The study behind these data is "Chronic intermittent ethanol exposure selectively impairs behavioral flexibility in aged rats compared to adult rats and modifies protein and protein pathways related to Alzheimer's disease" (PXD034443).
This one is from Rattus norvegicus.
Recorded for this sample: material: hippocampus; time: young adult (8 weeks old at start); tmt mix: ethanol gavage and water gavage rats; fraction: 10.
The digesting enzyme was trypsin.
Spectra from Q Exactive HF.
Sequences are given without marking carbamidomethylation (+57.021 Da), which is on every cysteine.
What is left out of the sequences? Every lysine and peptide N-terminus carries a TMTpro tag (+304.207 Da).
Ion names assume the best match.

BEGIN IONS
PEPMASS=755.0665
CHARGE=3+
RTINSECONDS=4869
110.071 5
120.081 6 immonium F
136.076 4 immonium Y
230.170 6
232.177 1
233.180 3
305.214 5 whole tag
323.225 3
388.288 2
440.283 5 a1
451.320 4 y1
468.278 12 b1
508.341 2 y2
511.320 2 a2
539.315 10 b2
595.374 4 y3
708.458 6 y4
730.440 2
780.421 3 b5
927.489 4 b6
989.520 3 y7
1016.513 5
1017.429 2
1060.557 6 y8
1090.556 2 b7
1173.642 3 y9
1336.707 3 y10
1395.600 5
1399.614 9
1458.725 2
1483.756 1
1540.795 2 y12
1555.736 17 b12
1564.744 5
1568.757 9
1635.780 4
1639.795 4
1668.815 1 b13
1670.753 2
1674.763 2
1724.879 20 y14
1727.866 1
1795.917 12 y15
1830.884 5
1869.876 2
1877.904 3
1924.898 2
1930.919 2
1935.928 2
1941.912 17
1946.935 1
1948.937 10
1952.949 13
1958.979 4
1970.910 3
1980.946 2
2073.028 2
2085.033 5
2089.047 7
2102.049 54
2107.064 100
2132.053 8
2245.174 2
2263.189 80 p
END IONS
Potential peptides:
1. YAPSGFYIASGDISGK and a sodium ion in place of a proton (+21.982 Da), position not fixed by the fragments (confidence 0.90)
From protein: WD repeat-containing protein 1 (Wdr1, Q5RKI0)
Protein positions: 66-81